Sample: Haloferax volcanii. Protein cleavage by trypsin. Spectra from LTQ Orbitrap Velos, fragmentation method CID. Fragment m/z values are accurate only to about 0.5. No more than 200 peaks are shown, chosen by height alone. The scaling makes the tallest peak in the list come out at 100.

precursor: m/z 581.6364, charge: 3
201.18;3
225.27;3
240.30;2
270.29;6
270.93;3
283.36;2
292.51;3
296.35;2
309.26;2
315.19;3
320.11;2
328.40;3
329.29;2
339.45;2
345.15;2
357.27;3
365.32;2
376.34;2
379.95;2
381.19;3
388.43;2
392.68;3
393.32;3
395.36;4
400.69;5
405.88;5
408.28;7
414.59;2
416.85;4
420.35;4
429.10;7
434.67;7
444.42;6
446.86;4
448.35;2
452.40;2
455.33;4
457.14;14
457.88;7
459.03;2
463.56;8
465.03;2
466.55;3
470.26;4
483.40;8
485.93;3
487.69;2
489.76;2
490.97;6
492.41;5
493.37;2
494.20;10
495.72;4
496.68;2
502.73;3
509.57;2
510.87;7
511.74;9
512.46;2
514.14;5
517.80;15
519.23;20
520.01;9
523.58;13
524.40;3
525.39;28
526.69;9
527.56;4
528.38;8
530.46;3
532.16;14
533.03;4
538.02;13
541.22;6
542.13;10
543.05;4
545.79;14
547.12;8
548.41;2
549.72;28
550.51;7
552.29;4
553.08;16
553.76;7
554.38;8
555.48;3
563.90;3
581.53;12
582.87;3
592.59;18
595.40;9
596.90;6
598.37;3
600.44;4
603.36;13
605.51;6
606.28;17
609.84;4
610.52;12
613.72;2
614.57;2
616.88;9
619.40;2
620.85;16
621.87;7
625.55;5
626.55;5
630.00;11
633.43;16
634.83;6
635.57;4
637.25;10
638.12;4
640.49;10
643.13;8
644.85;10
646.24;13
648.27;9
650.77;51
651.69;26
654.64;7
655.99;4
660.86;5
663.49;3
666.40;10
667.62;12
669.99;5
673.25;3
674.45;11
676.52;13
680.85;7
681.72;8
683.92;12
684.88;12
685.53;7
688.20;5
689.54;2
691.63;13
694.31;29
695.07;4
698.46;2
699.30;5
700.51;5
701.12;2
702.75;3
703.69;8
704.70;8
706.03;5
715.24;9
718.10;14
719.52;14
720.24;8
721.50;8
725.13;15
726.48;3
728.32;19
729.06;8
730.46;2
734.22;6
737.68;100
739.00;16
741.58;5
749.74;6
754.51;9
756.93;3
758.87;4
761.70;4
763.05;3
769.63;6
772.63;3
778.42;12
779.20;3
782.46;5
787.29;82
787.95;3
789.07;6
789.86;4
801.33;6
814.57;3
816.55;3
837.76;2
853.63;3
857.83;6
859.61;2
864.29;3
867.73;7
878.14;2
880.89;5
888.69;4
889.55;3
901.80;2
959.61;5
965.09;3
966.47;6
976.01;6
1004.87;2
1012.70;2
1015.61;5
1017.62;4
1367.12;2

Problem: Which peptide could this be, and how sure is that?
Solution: GIVSSPTWAGHGGFTLR
Confidence: fairly confident, 95%
Competing matches: none close

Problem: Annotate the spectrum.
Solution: 357.27 b4+, 541.22 b6+, 595.40 b13-H2O++, 633.43 y6-NH3+, 650.77 y12++, 694.31 y13++, 719.52 b15-H2O++, 728.32 b15++ or y14-H2O++, 737.68 y14++, 787.29 y7+ or y15++

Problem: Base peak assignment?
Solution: mz=737.68; ion=y14++; description=the last 14 residues (SSPTWAGHGGFTLR), charge 2+

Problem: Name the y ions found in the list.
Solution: y12, y13 and y14.

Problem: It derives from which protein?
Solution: Right-handed parallel beta-helix repeat-containing protein (G3A49_05060, A0A6C0UQ28), residues 355 to 371; it is shared, with other genes numbering 3.

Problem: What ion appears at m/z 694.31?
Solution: m/z 694.31 is assigned as y13++, that is, the last 13 residues (SPTWAGHGGFTLR), charge 2+.